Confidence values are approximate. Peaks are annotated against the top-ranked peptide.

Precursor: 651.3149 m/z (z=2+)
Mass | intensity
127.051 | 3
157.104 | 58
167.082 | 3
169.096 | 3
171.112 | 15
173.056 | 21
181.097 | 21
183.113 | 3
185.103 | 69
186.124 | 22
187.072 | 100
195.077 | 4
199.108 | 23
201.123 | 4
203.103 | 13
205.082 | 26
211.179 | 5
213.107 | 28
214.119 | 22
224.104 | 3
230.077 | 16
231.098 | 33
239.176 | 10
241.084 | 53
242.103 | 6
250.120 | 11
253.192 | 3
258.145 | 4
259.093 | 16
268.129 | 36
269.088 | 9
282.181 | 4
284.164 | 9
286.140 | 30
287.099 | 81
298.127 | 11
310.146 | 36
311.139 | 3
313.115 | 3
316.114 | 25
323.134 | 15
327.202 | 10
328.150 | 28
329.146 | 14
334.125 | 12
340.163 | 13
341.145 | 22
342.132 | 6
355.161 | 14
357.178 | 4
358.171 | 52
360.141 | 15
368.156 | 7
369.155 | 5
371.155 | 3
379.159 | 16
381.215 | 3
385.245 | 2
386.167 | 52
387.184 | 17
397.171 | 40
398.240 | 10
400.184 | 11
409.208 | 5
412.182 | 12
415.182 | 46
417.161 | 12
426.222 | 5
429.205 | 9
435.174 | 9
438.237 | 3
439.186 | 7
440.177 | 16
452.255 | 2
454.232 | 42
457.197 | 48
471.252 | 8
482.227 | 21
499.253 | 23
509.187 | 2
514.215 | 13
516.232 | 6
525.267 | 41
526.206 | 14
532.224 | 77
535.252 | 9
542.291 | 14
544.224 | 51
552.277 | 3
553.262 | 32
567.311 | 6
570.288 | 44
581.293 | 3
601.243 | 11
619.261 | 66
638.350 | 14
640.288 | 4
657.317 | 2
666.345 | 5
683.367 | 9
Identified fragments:
  205.08 y2 +EG
  334.13 y3 +E
  435.17 y4 +T
  532.22 y5 +P
  619.26 y6 +S
  173.06 b2 +GD
  287.10 b3 +N
  386.17 b4 +V
  499.25 b5 +L
  570.29 b6 +A
  683.37 b7 +I
  187.07 y2-H2O
  316.11 y3-H2O
  417.16 y4-H2O
  514.22 y5-H2O
  601.24 y6-H2O
  269.09 b3-H2O
  368.16 b4-H2O
  482.23 b5-NH3
  552.28 b6-H2O
  553.26 b6-NH3
  666.35 b7-NH3
  358.17 a4
  542.29 a6
  268.13 internal SPT-H2O
  286.14 internal SPT
  327.20 internal NVL
  328.15 internal PTE
  329.15 internal DNV
  342.13 internal TEE-H2O
  360.14 internal TEE
  385.25 internal LAIS
  398.24 internal NVLA
  415.18 internal SPTE
Sequence: GDNVLAISPTEEG
Estimated probability: 0.99
Calculated mass: 1300.6147 Da; Precursor error: +0.4 ppm; Matched intensity: 48%; Backbone bonds with an ion: 10 of 12; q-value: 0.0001; Protein match: Putative snRNP Sm-like protein (PF1542, Q8U0P4); Stretches of unproven order: G1-D2, E12-G13

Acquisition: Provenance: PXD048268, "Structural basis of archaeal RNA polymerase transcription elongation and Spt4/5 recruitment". The sample analysed here came from Pyrococcus furiosus. Digestion: trypsin. The experiment used Q Exactive HF as its mass spectrometer.